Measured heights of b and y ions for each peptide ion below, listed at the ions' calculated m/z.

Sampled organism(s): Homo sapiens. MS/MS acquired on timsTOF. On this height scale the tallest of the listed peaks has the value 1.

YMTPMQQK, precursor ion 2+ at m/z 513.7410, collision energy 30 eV
631.323, 1.000 "y5"
732.371, 0.900 "y6"
295.111, 0.746 "b2"
863.411, 0.545 "y7"
534.270, 0.436 "y4"

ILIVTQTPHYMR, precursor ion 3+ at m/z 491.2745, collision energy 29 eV
306.159, 1.000 "y2"
804.382, 0.979 "y6"
303.644, 0.859 "y4 2+"
352.171, 0.655 "y5 2+"
227.175, 0.620 "b2"
402.695, 0.599 "y6 2+"
517.248, 0.584 "y8 2+"
466.724, 0.556 "y7 2+"
566.782, 0.514 "y9 2+"
606.282, 0.380 "y4"
932.441, 0.373 "y7"
1033.488, 0.352 "y8"
703.334, 0.338 "y5"
469.223, 0.324 "y3"

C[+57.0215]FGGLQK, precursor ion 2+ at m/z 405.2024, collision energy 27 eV
502.298, 1.000 "y5"
422.149, 0.675 "b4"
445.277, 0.539 "y4"
649.367, 0.521 "y6"
365.128, 0.513 "b3"
388.255, 0.504 "y3"

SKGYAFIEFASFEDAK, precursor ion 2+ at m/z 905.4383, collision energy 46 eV
767.409, 1.000 "b7"
654.325, 0.832 "b6"
696.320, 0.800 "y6"
507.256, 0.791 "b5"
333.177, 0.604 "y3"
1043.468, 0.573 "y9"
914.425, 0.545 "y8"
273.156, 0.464 "b3"
896.451, 0.396 "b8"
1201.589, 0.318 "b11"
436.219, 0.309 "b4"
1156.552, 0.309 "y10"
1303.620, 0.268 "y11"
1537.721, 0.268 "y13"
1348.657, 0.264 "b12"
767.357, 0.214 "y7"
1043.520, 0.214 "b9"
609.288, 0.195 "y5"
1374.658, 0.173 "y12"
462.219, 0.159 "y4"
1477.700, 0.127 "b13"

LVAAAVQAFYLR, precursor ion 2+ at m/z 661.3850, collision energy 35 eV
598.335, 1.000 "y4"
797.430, 1.000 "y6"
896.499, 0.920 "y7"
284.197, 0.600 "b3"
669.372, 0.447 "y5"
451.266, 0.407 "y3"
653.398, 0.393 "b7"
1109.610, 0.360 "y10"
1208.679, 0.360 "y11"
213.160, 0.327 "b2"
426.271, 0.307 "b5"
967.536, 0.280 "y8"
525.340, 0.167 "b6"
355.234, 0.073 "b4"
1038.573, 0.060 "y9"

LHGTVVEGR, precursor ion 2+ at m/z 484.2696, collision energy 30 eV
717.389, 1.000 "y7"
361.183, 0.650 "y3"
660.367, 0.644 "y6"
559.320, 0.637 "y5"
508.288, 0.414 "b5"
460.251, 0.338 "y4"

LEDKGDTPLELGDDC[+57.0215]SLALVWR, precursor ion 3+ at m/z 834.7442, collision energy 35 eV
361.198, 1.000 "y2"
549.769, 0.967 "b10 2+"
428.706, 0.853 "b8 2+"
606.311, 0.795 "b11 2+"
829.864, 0.771 "b15 2+"
617.798, 0.738 "y10 2+"
1234.589, 0.738 "y10"
358.161, 0.713 "b3"
634.822, 0.713 "b12 2+"
872.440, 0.672 "y15 2+"
573.351, 0.647 "y4"
460.267, 0.631 "y3"
1071.517, 0.623 "b20 2+"
1021.983, 0.549 "b19 2+"
646.309, 0.541 "y11 2+"
644.388, 0.484 "y5"
1211.615, 0.484 "b11"
844.504, 0.475 "y7"
702.851, 0.426 "y12 2+"
658.304, 0.418 "b6"
969.489, 0.394 "b9"
1098.531, 0.394 "b10"
1119.562, 0.385 "y9"
757.472, 0.328 "y6"
486.256, 0.279 "b4"
759.352, 0.279 "b7"
1291.610, 0.197 "y11"
1004.535, 0.180 "y8"
929.922, 0.074 "b17 2+"

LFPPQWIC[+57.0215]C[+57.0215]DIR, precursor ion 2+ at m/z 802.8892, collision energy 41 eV
288.203, 1.000 "y2"
1344.619, 0.628 "y10"
563.261, 0.593 "y4"
1042.518, 0.593 "b8"
769.403, 0.575 "b6"
1022.455, 0.566 "y7"
723.291, 0.478 "y5"
882.487, 0.442 "b7"
1247.566, 0.398 "y9"
403.230, 0.354 "y3"
1150.513, 0.354 "y8"
836.375, 0.319 "y6"
358.213, 0.080 "b3"